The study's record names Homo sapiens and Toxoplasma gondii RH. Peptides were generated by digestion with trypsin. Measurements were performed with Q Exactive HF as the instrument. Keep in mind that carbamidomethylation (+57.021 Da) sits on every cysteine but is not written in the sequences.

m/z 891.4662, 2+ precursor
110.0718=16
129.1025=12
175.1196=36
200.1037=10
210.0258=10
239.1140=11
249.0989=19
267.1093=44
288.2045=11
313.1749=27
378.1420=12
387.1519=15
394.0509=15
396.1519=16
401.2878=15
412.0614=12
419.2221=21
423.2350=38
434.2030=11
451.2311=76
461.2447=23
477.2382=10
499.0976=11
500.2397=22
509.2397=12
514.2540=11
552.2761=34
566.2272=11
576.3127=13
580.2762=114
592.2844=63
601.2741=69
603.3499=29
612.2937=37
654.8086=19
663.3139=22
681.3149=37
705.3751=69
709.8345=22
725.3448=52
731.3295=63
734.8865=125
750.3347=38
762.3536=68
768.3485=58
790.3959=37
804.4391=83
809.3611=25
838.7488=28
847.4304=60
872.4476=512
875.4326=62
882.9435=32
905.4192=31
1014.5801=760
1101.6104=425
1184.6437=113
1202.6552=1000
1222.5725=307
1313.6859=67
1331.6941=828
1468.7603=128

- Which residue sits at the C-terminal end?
  R (arginine).

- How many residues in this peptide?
  16 residues long.

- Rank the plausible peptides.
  {"ALEHETSPIVIMATNR": "99%"}

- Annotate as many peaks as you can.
  Imm-H = 110.0718; y1 = 175.1196; int. EH-CO = 239.1140; int. EH-H2O = 249.0989; int. EH = 267.1093; int. EHE-H2O = 378.1420; int. EHE = 396.1519; a4 = 423.2350; b4 = 451.2311; y4 = 461.2447; int. LEHE = 509.2397; a5 = 552.2761; b5 = 580.2762; y5 = 592.2844; b6-H2O = 663.3139; b6 = 681.3149; y6 = 705.3751; y13^2 = 734.8865; b7-H2O = 750.3347; b7 = 768.3485; y14-H2O^2 = 790.3959; y7 = 804.4391; y15-NH3^2 = 847.4304; prec-NH3^2 = 882.9435; y9 = 1014.5801; y10 = 1101.6104; y11-H2O = 1184.6437; y11 = 1202.6552; y12-H2O = 1313.6859; y12 = 1331.6941; y13 = 1468.7603

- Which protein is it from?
  RuvB-like helicase (BN1205_082720, B9PTV9, Toxoplasma gondii), residues 323 to 338.